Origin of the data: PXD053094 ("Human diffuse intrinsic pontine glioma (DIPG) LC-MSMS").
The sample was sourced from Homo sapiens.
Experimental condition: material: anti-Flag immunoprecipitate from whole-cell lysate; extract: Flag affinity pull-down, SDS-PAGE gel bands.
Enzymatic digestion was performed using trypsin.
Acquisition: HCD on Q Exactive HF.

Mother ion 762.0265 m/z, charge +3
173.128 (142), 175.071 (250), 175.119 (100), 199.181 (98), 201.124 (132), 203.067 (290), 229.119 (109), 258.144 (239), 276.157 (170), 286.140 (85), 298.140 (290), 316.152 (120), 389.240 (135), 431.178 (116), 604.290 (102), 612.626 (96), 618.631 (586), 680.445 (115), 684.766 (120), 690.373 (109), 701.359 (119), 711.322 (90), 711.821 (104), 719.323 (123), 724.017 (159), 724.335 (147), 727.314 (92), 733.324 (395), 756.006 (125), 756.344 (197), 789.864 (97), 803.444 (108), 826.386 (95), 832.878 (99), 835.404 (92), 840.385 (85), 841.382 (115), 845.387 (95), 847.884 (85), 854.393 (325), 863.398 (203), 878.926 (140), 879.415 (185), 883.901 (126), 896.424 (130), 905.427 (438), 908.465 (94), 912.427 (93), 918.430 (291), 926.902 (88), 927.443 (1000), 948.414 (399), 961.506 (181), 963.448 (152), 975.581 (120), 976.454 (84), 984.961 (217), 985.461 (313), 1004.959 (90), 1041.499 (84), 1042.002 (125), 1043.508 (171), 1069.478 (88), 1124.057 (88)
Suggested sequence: unidentified